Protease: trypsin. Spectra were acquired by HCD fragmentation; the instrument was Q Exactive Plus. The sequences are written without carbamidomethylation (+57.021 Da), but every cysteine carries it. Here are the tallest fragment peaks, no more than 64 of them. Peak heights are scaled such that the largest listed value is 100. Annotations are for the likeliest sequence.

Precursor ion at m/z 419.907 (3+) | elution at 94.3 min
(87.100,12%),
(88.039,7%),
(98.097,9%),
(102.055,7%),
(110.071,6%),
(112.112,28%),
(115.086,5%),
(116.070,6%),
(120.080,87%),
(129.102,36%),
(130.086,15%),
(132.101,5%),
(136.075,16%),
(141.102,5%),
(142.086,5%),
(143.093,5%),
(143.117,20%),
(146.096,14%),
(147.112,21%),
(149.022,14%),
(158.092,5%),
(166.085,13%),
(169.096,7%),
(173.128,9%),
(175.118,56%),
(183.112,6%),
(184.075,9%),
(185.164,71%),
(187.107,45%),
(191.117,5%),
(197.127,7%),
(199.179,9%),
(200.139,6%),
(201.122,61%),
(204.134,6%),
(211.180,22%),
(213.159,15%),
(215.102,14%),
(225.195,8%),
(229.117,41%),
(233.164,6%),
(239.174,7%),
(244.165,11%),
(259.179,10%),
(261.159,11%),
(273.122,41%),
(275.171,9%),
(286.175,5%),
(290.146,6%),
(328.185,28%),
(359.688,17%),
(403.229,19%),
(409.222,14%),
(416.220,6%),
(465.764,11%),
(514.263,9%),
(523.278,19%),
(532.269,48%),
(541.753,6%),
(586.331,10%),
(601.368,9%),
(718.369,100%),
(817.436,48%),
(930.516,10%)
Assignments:
m/z 175.118: y1 +R
m/z 403.229: y3 +VE
m/z 817.436: y7
m/z 409.222: y7(2+)
m/z 930.516: y8 +L
m/z 465.764: y8(2+)
m/z 523.278: y9(2+) +D
m/z 213.159: b2 +LV
m/z 328.185: b3 +D
m/z 158.092: y1-NH3
m/z 185.164: a2
m/z 88.039: imm(D)
m/z 102.055: imm(E)
Interpretation: LVDLLTEAVER
Assignment confidence: 0.80
Other possibilities: LVDLLTAEVER (confidence 0.15)
These differ by one swap of neighbours.
Precursor neutral mass: 1256.699 Da